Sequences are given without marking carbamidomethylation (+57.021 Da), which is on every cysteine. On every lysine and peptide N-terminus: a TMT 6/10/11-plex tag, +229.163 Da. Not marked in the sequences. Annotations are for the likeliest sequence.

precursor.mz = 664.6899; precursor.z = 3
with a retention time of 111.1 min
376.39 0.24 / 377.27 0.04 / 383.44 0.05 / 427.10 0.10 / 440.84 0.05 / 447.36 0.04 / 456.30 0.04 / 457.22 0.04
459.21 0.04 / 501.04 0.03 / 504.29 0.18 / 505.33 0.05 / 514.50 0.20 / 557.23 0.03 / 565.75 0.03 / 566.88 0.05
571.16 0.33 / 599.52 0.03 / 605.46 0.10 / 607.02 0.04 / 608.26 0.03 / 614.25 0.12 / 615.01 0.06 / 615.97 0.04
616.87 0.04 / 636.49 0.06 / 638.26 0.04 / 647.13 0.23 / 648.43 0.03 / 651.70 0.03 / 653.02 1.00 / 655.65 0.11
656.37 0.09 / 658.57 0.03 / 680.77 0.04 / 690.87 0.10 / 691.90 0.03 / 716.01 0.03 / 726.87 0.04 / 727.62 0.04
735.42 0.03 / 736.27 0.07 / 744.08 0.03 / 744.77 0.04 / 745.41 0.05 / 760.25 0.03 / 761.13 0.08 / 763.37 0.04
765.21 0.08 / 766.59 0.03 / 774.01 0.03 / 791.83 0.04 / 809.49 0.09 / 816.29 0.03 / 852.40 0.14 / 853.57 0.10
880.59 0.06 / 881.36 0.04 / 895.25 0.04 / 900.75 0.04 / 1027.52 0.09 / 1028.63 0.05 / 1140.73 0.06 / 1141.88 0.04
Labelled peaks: y1+ = 376.39, y2+ = 504.29, y5+ = 852.40, y5++ = 427.10, b6+ = 880.59, b7+ = 1027.52, b7++ = 514.50, b8+ = 1140.73, b8++ = 571.16, b9++ = 614.25, b9-H2O++ = 605.46, y1+ iso1 = 377.27, y2+ iso1 = 505.33, b7+ iso1 = 1028.63, b8+ iso1 = 1141.88
Interpretation: SLASYEFLSTCQK
Probability: 0.99
Formula: C83[13C]8H144N18[15N]2O27S
Explained intensity: 34%
Bond coverage: 6 of 12
Source protein: Calponin-homology (CH) domain-containing protein (PAPYR_7456, A0ABQ8UIQ5)

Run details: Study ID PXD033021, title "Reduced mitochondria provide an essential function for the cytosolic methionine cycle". Sample species: Paratrimastix pyriformis. The sample: material: cells; tmt channels: differential centrifugation subcellular fractions (LOPIT). For digestion, trypsin was used. Setup: Orbitrap Fusion, CID. MS2 resolution: low (0.5 m/z tolerance).